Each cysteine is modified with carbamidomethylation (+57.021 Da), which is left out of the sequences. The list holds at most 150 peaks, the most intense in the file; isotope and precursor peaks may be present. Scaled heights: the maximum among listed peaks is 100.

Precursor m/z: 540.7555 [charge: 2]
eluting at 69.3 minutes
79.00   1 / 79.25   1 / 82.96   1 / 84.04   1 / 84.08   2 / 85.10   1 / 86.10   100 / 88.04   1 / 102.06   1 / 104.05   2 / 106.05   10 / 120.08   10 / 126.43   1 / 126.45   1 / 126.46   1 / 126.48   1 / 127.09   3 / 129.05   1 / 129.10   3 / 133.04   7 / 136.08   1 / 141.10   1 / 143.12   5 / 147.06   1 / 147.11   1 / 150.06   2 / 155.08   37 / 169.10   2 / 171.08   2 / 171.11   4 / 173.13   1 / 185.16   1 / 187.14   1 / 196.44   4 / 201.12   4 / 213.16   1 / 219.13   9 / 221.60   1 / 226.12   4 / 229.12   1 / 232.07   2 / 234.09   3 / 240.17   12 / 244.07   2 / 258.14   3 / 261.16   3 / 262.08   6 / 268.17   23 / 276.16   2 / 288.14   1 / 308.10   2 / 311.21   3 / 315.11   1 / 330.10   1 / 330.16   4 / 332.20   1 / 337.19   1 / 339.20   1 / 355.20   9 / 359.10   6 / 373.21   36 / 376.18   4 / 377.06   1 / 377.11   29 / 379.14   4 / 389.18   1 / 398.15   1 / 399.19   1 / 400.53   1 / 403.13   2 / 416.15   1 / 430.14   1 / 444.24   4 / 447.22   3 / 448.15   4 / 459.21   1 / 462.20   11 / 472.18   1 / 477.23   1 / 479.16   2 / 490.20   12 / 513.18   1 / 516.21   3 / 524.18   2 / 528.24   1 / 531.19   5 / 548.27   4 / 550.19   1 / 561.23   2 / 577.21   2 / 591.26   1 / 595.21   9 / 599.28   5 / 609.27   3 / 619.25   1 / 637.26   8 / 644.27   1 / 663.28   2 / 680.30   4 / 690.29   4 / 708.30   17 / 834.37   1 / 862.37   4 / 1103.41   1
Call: CTDIFAPGLS
Probability: 99%
Other candidates: none close
Calculated mass: 1079.4957 Da; Source protein: Uncharacterized protein (SMACR_01351, A0A8S8ZR45); Protein's organism: Sordaria macrospora; Measured neutral mass: 1079.496 Da
Ion assignments: 86.10 imm. L/I; 88.04 y1-H2O+; 106.05 y1+; 120.08 imm. F; 127.09 internal-PG-CO; 133.04 a1+; 141.10 internal-AP-CO; 143.12 internal-GL-CO; 155.08 internal-PG; 169.10 internal-AP; 171.11 internal-GL; 201.12 y2-H2O+; 219.13 y2+; 226.12 internal-APG; 229.12 internal-DI; 234.09 a2+; 244.07 b2-H2O+; 258.14 y3-H2O+; 261.16 internal-IF; 262.08 b2+; 268.17 internal-PGL; 276.16 y3+; 330.16 internal-TDI; 332.20 internal-IFA; 339.20 internal-APGL; 355.20 y4-H2O+; 359.10 b3-H2O+; 373.21 y4+; 376.18 internal-DIF; 377.11 b3+; 444.24 y5+; 447.22 internal-DIFA; 462.20 a4+; 472.18 b4-H2O+; 477.23 internal-TDIF; 490.20 b4+; 609.27 a5+; 619.25 b5-H2O+; 637.26 b5+; 680.30 a6+; 690.29 b6-H2O+; 708.30 b6+; 862.37 b8+

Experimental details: The origin of the sample is Sordaria macrospora. Conditions of this sample: strain: R19027 (wild type); genotype: wild type; genome: PRJNA391581; material: mycelium; time: 7 days; medium: BMM liquid medium; method: trypsin digestion, pH 8. Proteins were subjected to digestion with trypsin.